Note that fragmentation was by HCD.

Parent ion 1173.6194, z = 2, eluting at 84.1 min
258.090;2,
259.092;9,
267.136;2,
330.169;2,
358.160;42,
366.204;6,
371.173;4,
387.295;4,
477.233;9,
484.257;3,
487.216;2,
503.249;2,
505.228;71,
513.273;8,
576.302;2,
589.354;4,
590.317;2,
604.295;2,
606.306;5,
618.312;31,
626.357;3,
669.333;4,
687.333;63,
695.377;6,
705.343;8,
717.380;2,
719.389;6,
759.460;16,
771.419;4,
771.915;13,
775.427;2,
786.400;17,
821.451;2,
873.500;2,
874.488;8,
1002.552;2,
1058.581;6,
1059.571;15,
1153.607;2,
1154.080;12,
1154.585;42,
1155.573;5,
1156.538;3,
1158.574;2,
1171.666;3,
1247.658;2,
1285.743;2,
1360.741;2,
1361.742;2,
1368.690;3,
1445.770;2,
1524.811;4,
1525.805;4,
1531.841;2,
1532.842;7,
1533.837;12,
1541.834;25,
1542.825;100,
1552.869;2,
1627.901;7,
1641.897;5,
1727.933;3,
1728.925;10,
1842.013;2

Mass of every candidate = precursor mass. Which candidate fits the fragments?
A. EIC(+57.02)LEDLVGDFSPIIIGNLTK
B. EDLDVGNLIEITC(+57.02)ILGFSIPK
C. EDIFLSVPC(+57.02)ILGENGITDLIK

C, peptide EDIFLSVPC(+57.02)ILGENGITDLIK.

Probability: 0.99
Ions assigned:
258.090: int(PC(+57.02))
330.169: a3
358.160: b3
371.173: int(PC(+57.02)I)
477.233: a4
484.257: int(PC(+57.02)IL)
487.216: b4-H2O
505.228: b4
589.354: y5
590.317: a5
618.312: b5
687.333: b6-H2O
705.343: b6
759.460: y7
771.915: y14^2+
786.400: b7-H2O
821.451: y15^2+
873.500: y8
1002.552: y9
1059.571: y10
1285.743: y12
1445.770: y13
1524.811: y14-H2O
1525.805: y14-NH3
1542.825: y14
1641.897: y15
1728.925: y16
1842.013: y17